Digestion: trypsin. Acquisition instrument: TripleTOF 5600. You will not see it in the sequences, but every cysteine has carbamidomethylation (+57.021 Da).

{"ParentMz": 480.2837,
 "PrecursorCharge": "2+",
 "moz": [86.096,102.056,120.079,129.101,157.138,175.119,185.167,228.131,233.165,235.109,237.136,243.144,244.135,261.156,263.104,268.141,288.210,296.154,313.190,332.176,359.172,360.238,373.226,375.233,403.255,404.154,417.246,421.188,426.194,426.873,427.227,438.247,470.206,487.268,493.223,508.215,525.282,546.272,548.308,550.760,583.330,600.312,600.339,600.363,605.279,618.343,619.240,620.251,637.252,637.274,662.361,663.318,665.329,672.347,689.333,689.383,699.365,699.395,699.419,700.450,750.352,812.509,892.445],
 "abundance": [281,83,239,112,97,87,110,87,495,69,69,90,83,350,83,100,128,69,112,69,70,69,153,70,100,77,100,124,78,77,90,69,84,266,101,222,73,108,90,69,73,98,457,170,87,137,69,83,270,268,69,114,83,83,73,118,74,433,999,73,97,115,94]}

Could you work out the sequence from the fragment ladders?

The precursor ion (m/z 480.2837, charge 2+) has a neutral mass of 958.553 Da.

Starting from water plus a proton (19.018), the y series reads from the C-terminus:
y1 175.119: +156.101 = R
y3 373.226: +198.107 = tentatively P + T, order unknown
y4 487.268: +114.042 = N
y5 600.339: +113.071 = L/I
y6 699.419: +99.080 = V
y7 812.509: +113.090 = L/I
Subtracting the last y ion from MH+: 147.05 = F

The steps fix FLVLN<198.107>R, where a mass stands for residues that they leave open. L is written for L/I.

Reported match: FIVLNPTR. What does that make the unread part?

PT weighs 198.100, for the gap of 198.107.
Total: 958.560 Da calculated, 958.553 Da from the precursor.

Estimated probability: 0.99
Peak identities: [(86.096, "Imm-L/I"), (120.079, "Imm-F"), (175.119, "y1"), (233.165, "a2"), (244.135, "y4++"), (261.156, "b2"), (373.226, "y3"), (487.268, "y4"), (583.330, "y5-NH3"), (600.339, "y5"), (699.419, "y6"), (812.509, "y7")]